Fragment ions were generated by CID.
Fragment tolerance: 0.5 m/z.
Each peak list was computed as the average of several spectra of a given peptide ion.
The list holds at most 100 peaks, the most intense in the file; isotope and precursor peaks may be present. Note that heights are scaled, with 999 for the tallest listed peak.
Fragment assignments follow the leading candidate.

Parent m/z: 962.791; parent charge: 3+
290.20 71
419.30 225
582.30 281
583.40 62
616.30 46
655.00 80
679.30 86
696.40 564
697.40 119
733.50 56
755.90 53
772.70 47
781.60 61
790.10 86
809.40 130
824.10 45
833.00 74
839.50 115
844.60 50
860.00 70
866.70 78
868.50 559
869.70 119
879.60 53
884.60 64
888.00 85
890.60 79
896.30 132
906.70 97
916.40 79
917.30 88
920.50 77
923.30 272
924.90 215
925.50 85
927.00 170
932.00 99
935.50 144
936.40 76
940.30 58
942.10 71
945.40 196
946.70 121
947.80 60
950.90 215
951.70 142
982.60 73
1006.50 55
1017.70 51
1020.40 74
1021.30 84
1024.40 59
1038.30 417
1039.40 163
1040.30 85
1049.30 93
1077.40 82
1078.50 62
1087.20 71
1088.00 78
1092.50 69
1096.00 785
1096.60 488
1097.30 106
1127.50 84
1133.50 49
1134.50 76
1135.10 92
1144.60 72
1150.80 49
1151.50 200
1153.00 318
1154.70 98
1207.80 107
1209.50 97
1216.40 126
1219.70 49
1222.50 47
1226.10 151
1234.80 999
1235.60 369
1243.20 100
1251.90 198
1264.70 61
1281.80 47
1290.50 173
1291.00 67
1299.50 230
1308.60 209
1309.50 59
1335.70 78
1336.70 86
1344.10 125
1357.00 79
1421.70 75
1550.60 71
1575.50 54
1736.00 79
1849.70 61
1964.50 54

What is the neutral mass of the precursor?
2885.351 Da [(m/z − 1.00728) × 3].

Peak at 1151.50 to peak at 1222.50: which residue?
Subtraction gives 71.00, which matches the residue mass of alanine (A) (71.04).

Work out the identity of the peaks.
y2 +DR = 290.20, y3 +E = 419.30, y4 +Y = 582.30, y5 +N = 696.40, y6 +L = 809.40, y7 +N = 923.30, y8 +D = 1038.30, y9 +L = 1151.50, y10 +A = 1222.50, y11 +N = 1336.70, y12++ +E = 733.50, y13++ +L = 790.10, y14++ +V = 839.50, y15++ +N = 896.30, y16++ +A = 932.00, y18++ +YA = 1049.30, y19++ +S = 1092.50, y21++ +C(+57.02)S = 1216.40, y22++ +A = 1251.90, y24++ +AL = 1344.10, b6 = 616.30, b10 = 1024.40, b12 +AN = 1209.50, b13 +V = 1308.60, b13++ = 655.00, b14 +L = 1421.70, b15 +E = 1550.60, b16++ +N = 833.00, b17 +A = 1736.00, b17++ = 868.50, b18++ +L = 924.90, b19++ +D = 982.60, b21++ +NL = 1096.00, b22++ +N = 1153.00, b23++ +Y = 1234.80, y5-NH3 = 679.30, y8-H2O = 1020.40, y8-NH3 = 1021.30, y9-H2O = 1133.50, y9-NH3 = 1134.50, b9-H2O = 935.50, b10-H2O = 1006.50, b11-H2O = 1077.40, b16-H2O++ = 824.10, b21-H2O++ = 1087.20, y4 isotope = 583.40, y5 isotope = 697.40, b9-H2O isotope = 936.40, y8 isotope = 1039.40, b11-H2O isotope = 1078.50, b13 isotope = 1309.50

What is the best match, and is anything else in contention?
TVALAC(+57.02)SSYAANVLENALDNLNYEDR (confidence 99%)

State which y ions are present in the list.
y2, y3, y4, y5, y6, y7, y8, y9, y10, y11, y12, y13, y14, y15, y16, y18, y19, y21, y22 and y24.

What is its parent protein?
Vacuolar protein sorting-associated protein 74 (vps74, O14205), residues 245 to 270.